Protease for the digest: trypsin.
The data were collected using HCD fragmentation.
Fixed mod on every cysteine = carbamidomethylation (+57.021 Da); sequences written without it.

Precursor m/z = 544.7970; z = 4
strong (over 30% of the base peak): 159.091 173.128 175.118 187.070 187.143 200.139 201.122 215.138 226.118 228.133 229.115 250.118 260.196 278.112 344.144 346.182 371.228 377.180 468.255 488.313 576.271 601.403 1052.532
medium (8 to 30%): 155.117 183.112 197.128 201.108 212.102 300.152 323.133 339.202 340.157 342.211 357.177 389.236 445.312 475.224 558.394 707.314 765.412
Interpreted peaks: y2 +IK 260.196 | y3 +E 389.236 | y6 +NYV 765.412 | b4 468.255 | b9 1052.532 | y3-H2O 371.228 | b2-NH3 226.118 | PQL internal 339.202 | DLD internal 344.144 | LQD internal 357.177 | VNY internal 377.180
Call: KNPQLQDLDIFVNYVEIK
Certainty: fairly confident
Modifications: none; Theoretical neutral mass: 2175.1576 Da; Precursor mass error: +0.6 ppm; Share of listed intensity explained: 28%; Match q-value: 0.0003; Measured neutral mass: 2175.159 Da; Residues whose order the peaks leave open: K1-Q4, L5-D9, I10-V12, N13-V15, I17-K18